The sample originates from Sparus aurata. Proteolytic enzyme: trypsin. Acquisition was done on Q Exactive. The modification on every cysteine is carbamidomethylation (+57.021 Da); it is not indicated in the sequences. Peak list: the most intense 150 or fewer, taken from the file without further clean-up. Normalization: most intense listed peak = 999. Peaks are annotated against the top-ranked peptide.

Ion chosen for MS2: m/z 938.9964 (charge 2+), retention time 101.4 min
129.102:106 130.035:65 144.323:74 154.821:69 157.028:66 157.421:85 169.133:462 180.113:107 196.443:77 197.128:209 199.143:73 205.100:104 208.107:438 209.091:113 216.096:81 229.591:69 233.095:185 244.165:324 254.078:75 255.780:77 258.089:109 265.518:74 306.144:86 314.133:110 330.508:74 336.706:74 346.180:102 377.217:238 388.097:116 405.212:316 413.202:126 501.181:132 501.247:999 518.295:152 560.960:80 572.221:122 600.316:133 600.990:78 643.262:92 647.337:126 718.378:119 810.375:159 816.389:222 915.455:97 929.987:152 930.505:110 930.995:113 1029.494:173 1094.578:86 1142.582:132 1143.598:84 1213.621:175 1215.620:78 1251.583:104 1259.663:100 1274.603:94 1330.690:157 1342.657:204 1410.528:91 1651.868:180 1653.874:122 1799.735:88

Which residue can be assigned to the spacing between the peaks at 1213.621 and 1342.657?
Taking the difference yields 129.036, in agreement with glutamate (E), residue mass 129.043.

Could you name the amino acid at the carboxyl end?
K, that is, lysine.

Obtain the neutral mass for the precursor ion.
Take the m/z, subtract 1.00728, multiply what remains by 2, and you get 1875.978 Da.

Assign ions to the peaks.
244.165,y2
501.247,y4
600.316,y5
816.389,y7
915.455,y8
1029.494,y9
1142.582,y10
1213.621,y11
1342.657,y12
1651.868,y15
129.102,y1-H2O
208.107,b2-H2O
209.091,b2-NH3
306.144,b3-NH3
405.212,b4-NH3
518.295,b5-NH3
647.337,b6-NH3
718.378,b7-NH3
1259.663,b12-H2O
929.987,precursor-H2O(2+)
169.133,int PV-CO
197.128,int PV
258.089,int PC
413.202,int SEVP

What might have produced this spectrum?
QPPVLEAINVSEVPCPK (99%)